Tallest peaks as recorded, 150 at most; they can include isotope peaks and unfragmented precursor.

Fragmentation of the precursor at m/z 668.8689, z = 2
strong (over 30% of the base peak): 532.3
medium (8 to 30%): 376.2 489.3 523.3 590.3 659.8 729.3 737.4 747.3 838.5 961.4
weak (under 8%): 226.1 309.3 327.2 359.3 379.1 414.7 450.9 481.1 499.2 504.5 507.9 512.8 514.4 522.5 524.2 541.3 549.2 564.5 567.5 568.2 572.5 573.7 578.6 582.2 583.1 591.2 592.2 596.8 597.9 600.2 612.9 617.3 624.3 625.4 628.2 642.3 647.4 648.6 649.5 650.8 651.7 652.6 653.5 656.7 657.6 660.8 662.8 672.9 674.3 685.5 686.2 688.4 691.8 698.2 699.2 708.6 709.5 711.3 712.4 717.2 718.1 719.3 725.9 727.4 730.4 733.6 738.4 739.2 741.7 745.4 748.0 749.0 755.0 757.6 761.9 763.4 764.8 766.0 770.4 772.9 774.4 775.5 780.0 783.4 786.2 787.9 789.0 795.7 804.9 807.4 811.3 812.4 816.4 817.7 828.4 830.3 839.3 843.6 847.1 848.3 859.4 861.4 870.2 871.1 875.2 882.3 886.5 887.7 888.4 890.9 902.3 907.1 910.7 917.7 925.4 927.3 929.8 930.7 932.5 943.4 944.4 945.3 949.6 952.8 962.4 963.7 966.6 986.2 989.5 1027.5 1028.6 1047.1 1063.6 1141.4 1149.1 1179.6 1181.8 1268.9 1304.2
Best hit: SGEPQTFTLK[+229.1629]
ID confidence: 0.99
Formula: C57[13C]4H98N13[15N]O19
Error: -0.4 ppm
Species: Homo sapiens
Identified fragments:
y1	376.2
y2	489.3
y3	590.3
y4	737.4
y5	838.5
y7	1063.6
y7 2+	532.3
y8 2+	596.8
b5	499.2
b6	600.2
b7	747.3
b8	848.3
b9	961.4
y7-H2O 2+	523.3
b6-H2O	582.2
b7-H2O	729.3
b8-H2O	830.3
b9-H2O	943.4
parent-H2O 2+	659.8
b6-H2O iso1	583.1
y3 iso1	591.2
b7-H2O iso1	730.4
y4 iso1	738.4
b9 iso1	962.4

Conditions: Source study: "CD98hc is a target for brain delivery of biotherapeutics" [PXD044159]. Sample: Homo sapiens. Proteins were cut into peptides with trypsin. Instrument and fragmentation method: Orbitrap Fusion, CID. Low-resolution MS/MS; allow 0.5 m/z on fragment masses.